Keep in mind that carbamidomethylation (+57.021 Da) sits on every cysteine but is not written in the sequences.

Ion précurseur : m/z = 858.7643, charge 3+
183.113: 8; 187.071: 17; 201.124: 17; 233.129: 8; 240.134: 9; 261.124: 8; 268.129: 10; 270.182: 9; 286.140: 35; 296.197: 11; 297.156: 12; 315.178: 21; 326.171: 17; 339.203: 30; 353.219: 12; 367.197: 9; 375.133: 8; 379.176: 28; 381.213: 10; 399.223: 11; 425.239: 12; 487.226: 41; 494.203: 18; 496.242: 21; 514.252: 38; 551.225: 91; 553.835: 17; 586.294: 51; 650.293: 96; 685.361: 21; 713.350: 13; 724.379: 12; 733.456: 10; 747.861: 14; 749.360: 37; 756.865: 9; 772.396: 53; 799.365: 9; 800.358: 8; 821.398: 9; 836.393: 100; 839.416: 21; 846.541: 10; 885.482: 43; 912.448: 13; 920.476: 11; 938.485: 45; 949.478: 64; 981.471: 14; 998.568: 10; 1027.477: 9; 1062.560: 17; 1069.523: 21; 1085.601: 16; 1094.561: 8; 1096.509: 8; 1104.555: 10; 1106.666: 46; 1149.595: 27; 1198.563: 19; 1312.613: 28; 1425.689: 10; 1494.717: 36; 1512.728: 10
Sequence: EGVLDPLDVMENLSIISVVGDGM[Oxidation]R [very high]
Mods: oxidation on M23; Molecular formula: C109H184N28O39S2; Monoisotopic mass: 2573.2717 Da; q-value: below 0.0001; From protein: Bifunctional aspartokinase/homoserine dehydrogenase (thrA, A0A6L9JP66); Residues: 384-407; Protein's organism: Photorhabdus laumondii; Observed mass: 2573.271 Da
Ion assignments: 183.113 internal LS-H2O; 187.071 b2; 201.124 internal LS; 268.129 b3-H2O; 270.182 internal GVL; 286.140 b3; 315.178 y3-CH4SO; 326.171 internal LDP; 375.133 internal MEN; 379.176 y3; 381.213 b4-H2O; 399.223 b4; 425.239 internal VLDP; 487.226 y5-CH4SO; 494.203 y4; 496.242 b5-H2O; 514.252 b5; 551.225 y5; 586.294 y6-CH4SO; 650.293 y6; 685.361 y7-CH4SO; 749.360 y7; 772.396 y8-CH4SO; 821.398 b8-H2O; 836.393 y8; 839.416 b8; 885.482 y9-CH4SO; 920.476 b9-H2O; 938.485 b9; 949.478 y9; 998.568 y10-CH4SO; 1062.560 y10; 1069.523 b10; 1085.601 y11-CH4SO; 1149.595 y11; 1198.563 b11; 1312.613 b12; 1425.689 b13; 1494.717 b14-H2O; 1512.728 b14

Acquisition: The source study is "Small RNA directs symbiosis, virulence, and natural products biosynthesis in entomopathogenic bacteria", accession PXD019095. Taxon: Photorhabdus laumondii. Protease for the digest: trypsin. The mass spectrometer used for acquisition was Q Exactive.